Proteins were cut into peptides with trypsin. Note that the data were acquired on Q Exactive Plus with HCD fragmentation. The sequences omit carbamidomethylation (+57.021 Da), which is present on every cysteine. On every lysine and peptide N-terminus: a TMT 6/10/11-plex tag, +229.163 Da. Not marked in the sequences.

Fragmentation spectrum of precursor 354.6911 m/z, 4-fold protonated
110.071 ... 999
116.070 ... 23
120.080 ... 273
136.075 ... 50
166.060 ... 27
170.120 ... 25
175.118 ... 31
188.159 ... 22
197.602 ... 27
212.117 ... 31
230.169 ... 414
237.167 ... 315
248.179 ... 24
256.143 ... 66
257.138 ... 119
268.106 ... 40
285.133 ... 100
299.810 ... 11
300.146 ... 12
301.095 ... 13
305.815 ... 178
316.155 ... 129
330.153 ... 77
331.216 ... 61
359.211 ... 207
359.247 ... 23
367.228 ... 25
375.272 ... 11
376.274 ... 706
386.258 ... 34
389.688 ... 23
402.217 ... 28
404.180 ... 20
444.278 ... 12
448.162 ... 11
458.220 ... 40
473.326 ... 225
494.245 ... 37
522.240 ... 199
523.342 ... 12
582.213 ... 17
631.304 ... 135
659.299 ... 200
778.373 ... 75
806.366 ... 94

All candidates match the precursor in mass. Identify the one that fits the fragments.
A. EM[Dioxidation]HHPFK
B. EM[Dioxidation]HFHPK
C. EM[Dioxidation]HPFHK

Answer B: EM[Dioxidation]HFHPK.

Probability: 90%
Fragment ions:
- 110.071: H immonium
- 120.080: F immonium
- 230.169: cleaved tag
- 237.167: y2++
- 257.138: internal HF-CO
- 285.133: internal HF
- 301.095: internal M[Dioxidation]H
- 330.153: b3++
- 331.216: a1+
- 359.211: b1+
- 359.247: y1-NH3+
- 376.274: y1+
- 448.162: internal M[Dioxidation]HF
- 473.326: y2+
- 494.245: a2+
- 522.240: b2+
- 631.304: a3+
- 659.299: b3+
- 778.373: a4+
- 806.366: b4+